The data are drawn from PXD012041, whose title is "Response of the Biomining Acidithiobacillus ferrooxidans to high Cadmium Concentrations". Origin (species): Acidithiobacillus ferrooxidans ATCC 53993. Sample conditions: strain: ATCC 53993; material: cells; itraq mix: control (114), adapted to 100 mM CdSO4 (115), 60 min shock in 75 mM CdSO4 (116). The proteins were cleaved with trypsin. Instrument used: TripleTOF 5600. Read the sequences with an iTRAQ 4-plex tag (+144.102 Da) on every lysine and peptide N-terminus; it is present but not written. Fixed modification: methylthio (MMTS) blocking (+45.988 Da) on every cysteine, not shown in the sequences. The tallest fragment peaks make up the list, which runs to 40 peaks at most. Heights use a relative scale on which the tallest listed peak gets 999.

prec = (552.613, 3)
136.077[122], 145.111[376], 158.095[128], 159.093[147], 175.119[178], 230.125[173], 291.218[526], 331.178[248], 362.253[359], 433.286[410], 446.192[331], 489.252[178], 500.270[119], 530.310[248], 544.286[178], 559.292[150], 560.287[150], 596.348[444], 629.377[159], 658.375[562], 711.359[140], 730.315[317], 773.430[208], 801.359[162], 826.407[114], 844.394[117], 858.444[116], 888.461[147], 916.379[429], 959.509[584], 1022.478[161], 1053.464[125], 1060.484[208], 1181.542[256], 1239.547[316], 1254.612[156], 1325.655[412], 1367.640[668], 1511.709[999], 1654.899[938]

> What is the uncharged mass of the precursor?
Mass (neutral) 1654.817 Da, computed as (m/z − 1.00728) × 3.

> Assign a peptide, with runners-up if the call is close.
WASQGRDDYAAK - 99%

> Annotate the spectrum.
136.077 Imm-Y
159.093 Imm-W
291.218 y1
362.253 y2
433.286 y3
489.252 b3
596.348 y4
826.407 y6
1022.478 y8-NH3
1060.484 b8
1254.612 y10
1325.655 y11